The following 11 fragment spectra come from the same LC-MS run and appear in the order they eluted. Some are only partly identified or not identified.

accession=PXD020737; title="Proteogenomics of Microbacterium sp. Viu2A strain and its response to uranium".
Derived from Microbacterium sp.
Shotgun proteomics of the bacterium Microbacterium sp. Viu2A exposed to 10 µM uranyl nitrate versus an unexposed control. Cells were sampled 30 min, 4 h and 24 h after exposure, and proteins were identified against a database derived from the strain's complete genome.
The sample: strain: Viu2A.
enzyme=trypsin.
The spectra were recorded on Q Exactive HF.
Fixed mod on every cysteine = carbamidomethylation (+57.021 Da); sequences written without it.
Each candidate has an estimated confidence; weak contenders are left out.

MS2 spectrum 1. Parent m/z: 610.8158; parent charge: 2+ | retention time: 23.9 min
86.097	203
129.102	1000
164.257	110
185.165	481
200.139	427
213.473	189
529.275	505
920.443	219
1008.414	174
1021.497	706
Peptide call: AKTYEVPEAGR (confidence 0.90)
Elemental formula: C53H85N15O18
Theoretical neutral mass: 1219.6197 Da
Explained intensity: 46%
Bonds covered: 3 of 10
Ions assigned: 200.14 b2 | 529.28 y5 | 920.44 y8 | 1021.50 y9

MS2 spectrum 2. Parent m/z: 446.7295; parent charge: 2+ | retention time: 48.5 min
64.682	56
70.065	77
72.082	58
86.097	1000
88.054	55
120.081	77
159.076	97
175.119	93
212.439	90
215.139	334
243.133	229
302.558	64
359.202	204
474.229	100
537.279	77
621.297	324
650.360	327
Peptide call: ASLFDSPR (confidence 0.99)
Elemental formula: C39H61N11O13
Theoretical neutral mass: 891.4450 Da
Explained intensity: 51%
Bonds covered: 4 of 7
Ions assigned: 70.07 imm P | 86.10 imm L/I | 120.08 imm F | 159.08 b2 | 175.12 y1 | 359.20 y3 | 474.23 y4

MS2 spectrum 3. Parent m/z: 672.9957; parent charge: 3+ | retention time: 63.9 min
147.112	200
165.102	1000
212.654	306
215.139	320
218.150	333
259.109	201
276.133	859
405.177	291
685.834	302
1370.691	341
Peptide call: FQELEPDENPRAELMAK (confidence 0.90)
Elemental formula: C87H137N23O30S
Theoretical neutral mass: 2015.9622 Da
Explained intensity: 61%
Bonds covered: 5 of 16
Ions assigned: 147.11 y1 | 218.15 y2 | 259.11 b2-NH3 | 276.13 b2 | 405.18 b3 | 685.83 y12²⁺ | 1370.69 y12

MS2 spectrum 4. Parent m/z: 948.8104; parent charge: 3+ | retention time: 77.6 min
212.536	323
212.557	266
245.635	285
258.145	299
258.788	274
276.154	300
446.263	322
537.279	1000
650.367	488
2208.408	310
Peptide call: SIAQHISFANPSYLSREDVPADAVEK (confidence 0.60) / other (confidence 0.40)
Ions assigned: 258.15 y2-H2O | 276.15 y2 | 446.26 y4 | 537.28 b5 | 650.37 b6

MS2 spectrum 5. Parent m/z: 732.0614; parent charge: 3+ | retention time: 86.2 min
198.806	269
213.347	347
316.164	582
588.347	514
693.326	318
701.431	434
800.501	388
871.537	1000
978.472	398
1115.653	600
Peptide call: AAQHGDLVEGTPFAVIADKVR (confidence 0.90)
Elemental formula: C97H156N28O30
Theoretical neutral mass: 2193.1542 Da
Explained intensity: 87%
Bonds covered: 7 of 20
Ions assigned: 316.16 int. PFA | 588.35 y5 | 693.33 b7 | 701.43 y6 | 800.50 y7 | 871.54 y8 | 978.47 b10 | 1115.65 y10

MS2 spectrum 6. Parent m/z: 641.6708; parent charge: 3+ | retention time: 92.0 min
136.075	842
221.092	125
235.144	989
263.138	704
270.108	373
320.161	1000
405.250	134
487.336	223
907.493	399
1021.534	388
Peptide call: VYGIPGDSLNGFTDALRK (confidence 0.90)
Elemental formula: C86H135N23O27
Theoretical neutral mass: 1921.9898 Da
Explained intensity: 97%
Bonds covered: 5 of 17
Ions assigned: 136.08 imm Y | 221.09 int. YG | 235.14 a2 | 263.14 b2 | 270.11 int. PGD | 320.16 b3 | 487.34 y4 | 907.49 y8 | 1021.53 y9

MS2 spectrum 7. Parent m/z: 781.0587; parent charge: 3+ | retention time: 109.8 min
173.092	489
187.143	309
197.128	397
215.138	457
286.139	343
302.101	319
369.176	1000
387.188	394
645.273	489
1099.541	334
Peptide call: GDLTLEQLDEKLDLLSM[Oxidation]THPG (confidence 0.90)
Elemental formula: C100H165N25O37S
Theoretical neutral mass: 2340.1519 Da
Explained intensity: 82%
Bonds covered: 4 of 20
Ions assigned: 173.09 y2 | 187.14 int. LT-CO | 197.13 int. LT-H2O | 215.14 int. LT | 286.14 b3 | 369.18 b4-H2O | 387.19 b4 | 1099.54 y10

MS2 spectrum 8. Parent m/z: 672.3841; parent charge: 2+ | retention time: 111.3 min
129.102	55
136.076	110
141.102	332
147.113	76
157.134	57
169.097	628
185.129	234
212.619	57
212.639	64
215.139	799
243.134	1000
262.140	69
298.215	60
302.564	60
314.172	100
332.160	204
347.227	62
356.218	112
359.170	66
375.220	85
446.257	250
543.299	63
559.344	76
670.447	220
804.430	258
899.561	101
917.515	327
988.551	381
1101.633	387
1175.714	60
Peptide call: LEIALMNLALDK (confidence 0.99)
Elemental formula: C60H106N14O18S
Theoretical neutral mass: 1342.7530 Da
Explained intensity: 68%
Bonds covered: 9 of 11
Ions assigned: 129.10 y1-H2O | 147.11 y1 | 157.13 int. IA-CO | 185.13 int. IA | 215.14 a2 | 243.13 b2 | 262.14 y2 | 298.22 int. IAL | 314.17 int. EIA | 356.22 b3 | 375.22 y3 | 446.26 y4 | 559.34 y5 | 804.43 y7 | 917.52 y8 | 988.55 y9 | 1101.63 y10

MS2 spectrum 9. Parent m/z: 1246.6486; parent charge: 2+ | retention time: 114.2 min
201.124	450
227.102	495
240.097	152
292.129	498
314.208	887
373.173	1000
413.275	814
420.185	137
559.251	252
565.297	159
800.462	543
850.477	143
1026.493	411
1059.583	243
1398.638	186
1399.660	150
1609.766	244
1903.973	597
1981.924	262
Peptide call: SILVVPLGESVPDEQKEIWPEQ (confidence 0.90)
Elemental formula: C113H178N26O37
Theoretical neutral mass: 2491.2846 Da
Explained intensity: 54%
Bonds covered: 6 of 21
Ions assigned: 201.12 b2 | 227.10 int. PE | 314.21 b3 | 373.17 y3 | 413.28 b4 | 559.25 y4 | 1398.64 y11

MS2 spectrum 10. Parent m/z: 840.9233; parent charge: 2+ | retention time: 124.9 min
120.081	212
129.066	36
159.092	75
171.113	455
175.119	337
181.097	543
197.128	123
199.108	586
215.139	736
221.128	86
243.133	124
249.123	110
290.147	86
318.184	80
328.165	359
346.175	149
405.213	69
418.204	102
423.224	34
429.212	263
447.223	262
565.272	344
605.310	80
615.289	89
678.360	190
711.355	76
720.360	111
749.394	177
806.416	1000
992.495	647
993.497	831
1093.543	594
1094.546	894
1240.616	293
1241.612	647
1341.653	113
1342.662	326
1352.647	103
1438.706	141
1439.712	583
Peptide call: EIPTFTWGAIFQDR (confidence 0.99)
Elemental formula: C79H113N19O22
Theoretical neutral mass: 1679.8308 Da
Explained intensity: 65%
Bonds covered: 12 of 13
Ions assigned: 120.08 imm F | 129.07 int. GA | 159.09 imm W | 171.11 int. PT-CO | 175.12 y1 | 181.10 int. PT-H2O | 199.11 int. PT | 215.14 a2 | 221.13 int. TF-CO | 243.13 b2 | 249.12 int. TF | 290.15 y2 | 328.17 int. PTF-H2O | 346.18 int. PTF | 418.20 y3 | 423.22 b4-H2O | 447.22 int. PTFT | 565.27 y4 | 678.36 y5 | 711.36 y12-NH3²⁺ | 749.39 y6 | 806.42 y7 | 992.50 y8 | 1093.54 y9 | 1240.62 y10 | 1341.65 y11 | 1438.71 y12

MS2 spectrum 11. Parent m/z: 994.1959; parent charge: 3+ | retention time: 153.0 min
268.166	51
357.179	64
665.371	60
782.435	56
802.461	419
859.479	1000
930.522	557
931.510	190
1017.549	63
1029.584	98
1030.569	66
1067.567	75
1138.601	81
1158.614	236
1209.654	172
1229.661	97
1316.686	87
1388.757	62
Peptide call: ELAQQIVDGLAAVDGIASAEVAGPGFINVR (confidence 0.90)
Elemental formula: C131H214N36O43
Theoretical neutral mass: 2979.5665 Da
Explained intensity: 87%
Bonds covered: 11 of 29
Ions assigned: 357.18 int. DGLA | 665.37 b6-H2O | 782.44 b7 | 802.46 y7 | 859.48 y8 | 930.52 y9 | 1029.58 y10 | 1067.57 b10 | 1138.60 b11 | 1158.61 y11 | 1209.65 b12 | 1229.66 y12 | 1316.69 y13